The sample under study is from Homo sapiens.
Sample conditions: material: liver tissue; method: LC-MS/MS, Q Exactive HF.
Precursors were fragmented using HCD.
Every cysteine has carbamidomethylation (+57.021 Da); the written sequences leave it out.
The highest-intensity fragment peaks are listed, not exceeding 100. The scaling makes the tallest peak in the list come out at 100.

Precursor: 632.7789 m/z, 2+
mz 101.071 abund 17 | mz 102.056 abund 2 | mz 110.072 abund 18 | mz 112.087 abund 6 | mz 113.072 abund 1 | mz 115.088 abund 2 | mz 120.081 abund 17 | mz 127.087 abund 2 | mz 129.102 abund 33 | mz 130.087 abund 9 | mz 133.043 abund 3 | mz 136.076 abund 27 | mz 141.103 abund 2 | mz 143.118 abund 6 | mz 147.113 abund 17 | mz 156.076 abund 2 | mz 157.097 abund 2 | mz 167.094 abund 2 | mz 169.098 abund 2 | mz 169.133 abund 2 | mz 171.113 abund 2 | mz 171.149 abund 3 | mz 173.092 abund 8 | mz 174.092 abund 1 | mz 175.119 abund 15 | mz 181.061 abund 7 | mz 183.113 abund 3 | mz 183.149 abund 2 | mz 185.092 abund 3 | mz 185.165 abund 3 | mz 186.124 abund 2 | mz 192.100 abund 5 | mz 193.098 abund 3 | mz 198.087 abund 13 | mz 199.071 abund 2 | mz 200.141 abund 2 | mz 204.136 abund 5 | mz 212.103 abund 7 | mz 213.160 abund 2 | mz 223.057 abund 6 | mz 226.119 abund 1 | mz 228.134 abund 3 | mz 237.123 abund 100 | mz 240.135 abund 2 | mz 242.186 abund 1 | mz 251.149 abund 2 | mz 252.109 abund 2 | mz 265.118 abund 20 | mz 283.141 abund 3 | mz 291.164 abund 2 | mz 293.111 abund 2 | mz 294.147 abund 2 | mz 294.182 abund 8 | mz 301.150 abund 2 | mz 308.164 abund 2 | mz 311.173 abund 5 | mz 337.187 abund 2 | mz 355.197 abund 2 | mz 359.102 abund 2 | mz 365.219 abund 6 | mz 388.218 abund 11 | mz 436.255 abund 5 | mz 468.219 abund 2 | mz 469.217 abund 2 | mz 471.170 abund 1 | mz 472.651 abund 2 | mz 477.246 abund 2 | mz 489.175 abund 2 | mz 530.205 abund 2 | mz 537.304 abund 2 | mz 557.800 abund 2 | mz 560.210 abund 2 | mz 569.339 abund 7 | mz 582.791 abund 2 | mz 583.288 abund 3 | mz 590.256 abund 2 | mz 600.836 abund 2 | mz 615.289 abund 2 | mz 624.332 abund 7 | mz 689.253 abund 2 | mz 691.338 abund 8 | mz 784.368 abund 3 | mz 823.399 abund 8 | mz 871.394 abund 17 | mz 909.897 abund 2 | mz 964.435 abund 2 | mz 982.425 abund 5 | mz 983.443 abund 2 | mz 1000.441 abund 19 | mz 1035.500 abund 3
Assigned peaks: 147.11 (y1), 294.18 (y2), 365.22 (y3), 436.26 (y4), 537.30 (y5), 624.33 (y6), 784.37 (y7), 871.39 (y8), 1000.44 (y9), 265.12 (b2), 129.10 (y1-H2O), 130.09 (y1-NH3), 982.43 (y9-H2O), 237.12 (a2), 173.09 (int(TA)), 293.11 (int(YE)), 102.06 (imm E), 120.08 (imm F), 133.04 (imm C(cam)), 136.08 (imm Y)
Candidate: TYESCSTAAFK
Confidence in the match: almost certain, 99%
Next best: none found
Chemical formula: C54H81N13O20S
Matched intensity: 55%
Bonds covered: 9 of 10
Protein match: Carnitine O-palmitoyltransferase 2, mitochondrial (CPT2, P23786)
Protein positions: 485-495
Stretches of unproven order: T1-Y2